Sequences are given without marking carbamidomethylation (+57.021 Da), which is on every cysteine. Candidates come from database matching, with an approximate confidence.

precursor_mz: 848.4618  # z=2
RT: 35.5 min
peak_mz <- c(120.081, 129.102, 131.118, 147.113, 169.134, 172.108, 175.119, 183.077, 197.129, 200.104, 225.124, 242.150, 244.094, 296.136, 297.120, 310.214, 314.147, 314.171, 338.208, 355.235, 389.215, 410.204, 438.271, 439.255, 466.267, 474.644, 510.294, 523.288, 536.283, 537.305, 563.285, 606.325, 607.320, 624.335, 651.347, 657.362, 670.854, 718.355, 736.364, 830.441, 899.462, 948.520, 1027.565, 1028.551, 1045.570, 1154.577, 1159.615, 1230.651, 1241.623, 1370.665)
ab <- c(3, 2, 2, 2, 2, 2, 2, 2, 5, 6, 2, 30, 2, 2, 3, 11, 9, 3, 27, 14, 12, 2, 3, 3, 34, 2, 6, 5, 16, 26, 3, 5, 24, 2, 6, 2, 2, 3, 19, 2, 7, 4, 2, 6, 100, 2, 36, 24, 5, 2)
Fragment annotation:
y1 +K 147.113
y4 +GNA 389.215
y5 +F 536.283
y6 +A 607.320
y7 +E 736.364
y9 +VL 948.520
y10 +P 1045.570
y10(2+) 523.288
y11 +N 1159.615
y12 +A 1230.651
b2 +(-17.03)-QL 225.124
b3 +L 338.208
b4 +Q 466.267
b5 +A 537.305
b6 +N 651.347
y1-H2O 129.102
y7-H2O 718.355
y10-H2O 1027.565
y10-NH3 1028.551
y13-H2O(2+) 670.854
b8-NH3 830.441
a2 197.129
a3 310.214
a4 438.271
int. QA-CO 172.108
int. QA 200.104
int. LQ 242.150
int. QAN 314.147
int. LEA 314.171
int. LLQ 355.235
int. PVLE 439.255
int. PVLEA 510.294
int. PVLEAF 657.362
imm. F 120.081
Peptide call: (-17.03)-QLLQANPVLEAFGNAK
Match confidence: confident, 99%
Modifications: cyclisation to pyroglutamate on the N-terminus | Formula: C77H122N20O23 | Explained intensity: 91% | Bonds covered: 11 of 15 | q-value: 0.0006 | Measured neutral mass: 1694.909 Da | Stretches of unproven order: Q1-L2, V8-L9, G13-A15

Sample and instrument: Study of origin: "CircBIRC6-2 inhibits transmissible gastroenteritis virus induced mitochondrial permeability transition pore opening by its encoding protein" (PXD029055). The sample under study is from Sus scrofa domesticus. Sample details: strain: IPEC-J2; material: cells; genotype: overexpression of Flag-BIRC6-236aa; treatment: TGEV infection; dose: 1 MOI; time: 12 h after infection; extract: anti-Flag immunoprecipitate. Protease used: trypsin. Mass spectrometer: Orbitrap Fusion Lumos. Fragmentation method: HCD.